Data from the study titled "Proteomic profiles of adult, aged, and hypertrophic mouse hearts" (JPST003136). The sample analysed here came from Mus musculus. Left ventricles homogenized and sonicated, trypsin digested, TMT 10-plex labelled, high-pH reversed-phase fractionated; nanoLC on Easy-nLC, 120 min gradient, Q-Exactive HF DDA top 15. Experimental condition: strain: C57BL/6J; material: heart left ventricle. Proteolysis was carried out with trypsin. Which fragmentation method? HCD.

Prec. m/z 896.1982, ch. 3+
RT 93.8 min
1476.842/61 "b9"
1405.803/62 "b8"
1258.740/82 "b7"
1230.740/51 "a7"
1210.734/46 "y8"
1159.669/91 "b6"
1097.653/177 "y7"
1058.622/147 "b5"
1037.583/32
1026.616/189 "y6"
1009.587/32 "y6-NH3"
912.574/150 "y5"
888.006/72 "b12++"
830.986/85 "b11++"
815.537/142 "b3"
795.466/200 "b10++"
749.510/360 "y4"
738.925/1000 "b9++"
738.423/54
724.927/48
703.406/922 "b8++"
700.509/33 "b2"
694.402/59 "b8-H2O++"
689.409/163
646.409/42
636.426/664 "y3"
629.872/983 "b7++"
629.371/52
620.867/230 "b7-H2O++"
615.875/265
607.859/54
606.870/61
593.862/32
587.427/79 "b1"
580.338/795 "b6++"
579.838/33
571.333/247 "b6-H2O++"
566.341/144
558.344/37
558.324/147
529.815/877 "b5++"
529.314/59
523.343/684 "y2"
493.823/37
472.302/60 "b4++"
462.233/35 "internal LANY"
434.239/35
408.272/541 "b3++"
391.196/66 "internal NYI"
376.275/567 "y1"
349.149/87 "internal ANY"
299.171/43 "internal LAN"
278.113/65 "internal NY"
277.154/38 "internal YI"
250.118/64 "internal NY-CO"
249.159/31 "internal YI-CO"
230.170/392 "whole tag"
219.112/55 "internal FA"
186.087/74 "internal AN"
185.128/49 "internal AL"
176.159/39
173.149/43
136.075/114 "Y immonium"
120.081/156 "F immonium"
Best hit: (+229.16)-K(+229.16)LDQDTVFALANYILFK(+229.16)
Estimated confidence: high
Calculated monoisotopic mass: 2685.5714 Da
Share of listed intensity explained: 89%
Bonds covered: 16 of 16
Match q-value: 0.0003
Precursor neutral mass: 2685.573 Da